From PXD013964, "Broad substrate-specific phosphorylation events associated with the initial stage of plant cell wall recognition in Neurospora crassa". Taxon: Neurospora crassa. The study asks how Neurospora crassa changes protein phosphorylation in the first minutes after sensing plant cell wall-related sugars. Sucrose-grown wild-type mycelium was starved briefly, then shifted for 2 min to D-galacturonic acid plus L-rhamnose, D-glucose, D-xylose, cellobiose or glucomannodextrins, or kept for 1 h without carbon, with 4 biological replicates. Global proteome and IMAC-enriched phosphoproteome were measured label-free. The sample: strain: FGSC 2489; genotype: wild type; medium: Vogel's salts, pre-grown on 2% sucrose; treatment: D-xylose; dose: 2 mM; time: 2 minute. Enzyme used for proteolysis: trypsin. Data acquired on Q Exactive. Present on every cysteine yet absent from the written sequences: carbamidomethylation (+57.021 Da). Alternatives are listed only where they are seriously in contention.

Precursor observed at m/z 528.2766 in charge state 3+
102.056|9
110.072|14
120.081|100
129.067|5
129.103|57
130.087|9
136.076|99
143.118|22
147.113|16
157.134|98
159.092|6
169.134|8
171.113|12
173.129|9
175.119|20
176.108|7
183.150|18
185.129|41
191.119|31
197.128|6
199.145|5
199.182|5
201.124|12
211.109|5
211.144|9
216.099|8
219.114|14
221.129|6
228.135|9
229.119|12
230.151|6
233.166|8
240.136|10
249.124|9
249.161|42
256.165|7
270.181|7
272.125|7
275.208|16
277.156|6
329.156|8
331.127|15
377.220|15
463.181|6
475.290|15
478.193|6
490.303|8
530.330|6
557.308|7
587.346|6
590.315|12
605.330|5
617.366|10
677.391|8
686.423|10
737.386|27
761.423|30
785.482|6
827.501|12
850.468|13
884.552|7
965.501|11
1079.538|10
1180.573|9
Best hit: ALAFTNDIFDAEKK (confidence 0.99)
Mods: none; Backbone bonds with an ion: 10 of 13; Protein: MutT/nudix family protein (NCU02895, Q7SHK9); Residues: 71-84
Peak assignments:
102.056|9 immonium E
110.072|14 ?
120.081|100 immonium F
129.067|5 ?
129.103|57 y(1)-H2O
130.087|9 y(1)-NH3
136.076|99 ?
143.118|22 ?
147.113|16 y(1)
157.134|98 a(2)
159.092|6 ?
169.134|8 ?
171.113|12 ?
173.129|9 ?
175.119|20 ?
176.108|7 ?
183.150|18 ?
185.129|41 b(2)
191.119|31 ?
197.128|6 ?
199.145|5 ?
199.182|5 ?
201.124|12 ?
211.109|5 ?
211.144|9 ?
216.099|8 ?
219.114|14 ?
221.129|6 ?
228.135|9 ?
229.119|12 ?
230.151|6 ?
233.166|8 ?
240.136|10 ?
249.124|9 ?
249.161|42 ?
256.165|7 b(3)
270.181|7 ?
272.125|7 ?
275.208|16 y(2)
277.156|6 ?
329.156|8 ?
331.127|15 internal-TND
377.220|15 ?
463.181|6 internal-FDAE
475.290|15 y(4)
478.193|6 internal-FTND
490.303|8 ?
530.330|6 ?
557.308|7 ?
587.346|6 ?
590.315|12 y(5)
605.330|5 ?
617.366|10 ?
677.391|8 ?
686.423|10 ?
737.386|27 y(6)
761.423|30 ?
785.482|6 ?
827.501|12 ?
850.468|13 y(7)
884.552|7 ?
965.501|11 y(8)
1079.538|10 y(9)
1180.573|9 ?